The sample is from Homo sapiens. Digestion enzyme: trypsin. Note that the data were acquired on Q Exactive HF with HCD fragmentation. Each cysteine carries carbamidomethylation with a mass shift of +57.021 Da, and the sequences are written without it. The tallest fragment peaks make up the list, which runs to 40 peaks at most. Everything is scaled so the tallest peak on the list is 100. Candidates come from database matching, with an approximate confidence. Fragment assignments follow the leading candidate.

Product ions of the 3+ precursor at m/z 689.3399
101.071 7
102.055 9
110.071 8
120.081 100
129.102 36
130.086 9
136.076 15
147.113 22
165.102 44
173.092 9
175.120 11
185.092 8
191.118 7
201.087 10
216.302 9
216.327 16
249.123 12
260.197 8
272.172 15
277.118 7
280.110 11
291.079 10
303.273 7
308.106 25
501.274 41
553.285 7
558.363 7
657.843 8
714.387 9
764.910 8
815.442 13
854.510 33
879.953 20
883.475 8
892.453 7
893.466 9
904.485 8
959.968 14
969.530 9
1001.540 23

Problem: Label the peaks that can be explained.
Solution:
101.071,imm. Q
102.055,imm. E
120.081,imm. F
129.102,y1-H2O
130.086,y1-NH3
147.113,y1
260.197,y2
280.110,a2
308.106,b2
558.363,y5
657.843,y12 2+
714.387,y13 2+
764.910,y14 2+
815.442,y15 2+
854.510,y8
879.953,y16 2+
959.968,y17 2+
969.530,y9

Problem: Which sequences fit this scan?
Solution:
1) FCETTIGCKDPAQGQLLK | near certain

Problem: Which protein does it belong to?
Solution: Glycerol-3-phosphate dehydrogenase [NAD(+)], cytoplasmic (GPD1, P21695), residues 161 to 178.

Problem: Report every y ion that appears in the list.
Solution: y1, y2, y5, y8, y9, y12, y13, y14, y15, y16 and y17.

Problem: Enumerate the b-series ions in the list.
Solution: b2.

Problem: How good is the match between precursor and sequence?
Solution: The calculated value is m/z 689.3397, and the resulting error is +0.3 ppm.